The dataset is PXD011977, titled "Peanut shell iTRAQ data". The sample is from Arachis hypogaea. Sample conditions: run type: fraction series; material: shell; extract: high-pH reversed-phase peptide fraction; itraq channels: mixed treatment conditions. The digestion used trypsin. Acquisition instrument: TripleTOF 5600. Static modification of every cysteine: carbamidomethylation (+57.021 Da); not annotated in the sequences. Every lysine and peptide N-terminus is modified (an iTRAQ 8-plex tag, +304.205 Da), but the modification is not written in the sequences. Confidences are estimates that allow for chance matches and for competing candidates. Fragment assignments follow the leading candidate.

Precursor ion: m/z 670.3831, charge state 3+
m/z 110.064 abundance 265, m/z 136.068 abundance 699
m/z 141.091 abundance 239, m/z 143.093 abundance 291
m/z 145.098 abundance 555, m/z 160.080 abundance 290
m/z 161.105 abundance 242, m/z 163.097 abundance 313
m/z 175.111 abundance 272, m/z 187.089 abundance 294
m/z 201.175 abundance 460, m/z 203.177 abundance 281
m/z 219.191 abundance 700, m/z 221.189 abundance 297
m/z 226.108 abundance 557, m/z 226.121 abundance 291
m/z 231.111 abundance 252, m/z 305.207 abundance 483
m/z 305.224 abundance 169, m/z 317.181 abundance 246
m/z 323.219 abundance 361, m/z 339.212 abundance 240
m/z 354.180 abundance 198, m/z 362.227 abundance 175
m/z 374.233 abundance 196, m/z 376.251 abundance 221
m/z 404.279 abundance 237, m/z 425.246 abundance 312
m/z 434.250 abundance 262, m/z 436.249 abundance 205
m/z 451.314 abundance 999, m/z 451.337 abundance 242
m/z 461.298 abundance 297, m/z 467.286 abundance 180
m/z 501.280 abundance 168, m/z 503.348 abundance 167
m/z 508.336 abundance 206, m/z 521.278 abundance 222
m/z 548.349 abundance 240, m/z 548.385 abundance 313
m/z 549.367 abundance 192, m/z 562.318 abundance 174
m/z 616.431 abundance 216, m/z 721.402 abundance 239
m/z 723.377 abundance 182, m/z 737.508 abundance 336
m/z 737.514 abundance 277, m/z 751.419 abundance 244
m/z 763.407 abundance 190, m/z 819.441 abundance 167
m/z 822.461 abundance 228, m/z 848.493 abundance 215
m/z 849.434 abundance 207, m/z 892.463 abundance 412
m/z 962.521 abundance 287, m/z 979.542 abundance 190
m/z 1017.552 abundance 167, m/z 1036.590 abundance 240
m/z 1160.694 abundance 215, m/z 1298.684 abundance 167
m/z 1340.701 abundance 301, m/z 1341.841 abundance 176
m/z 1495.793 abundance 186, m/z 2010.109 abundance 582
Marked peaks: 451.31 (y1+); 979.54 (b6+); 1298.68 (b9+)
Call: DIGFLEGVYPYK (fairly high)
Formula: C82[13C]14H145N19[15N]2O25
Calculated monoisotopic mass: 2008.1131 Da
Error: +7.2 ppm
Bonds covered: 3 of 11
Order taken from the database: D1-E6, G7-Y9, P10-Y11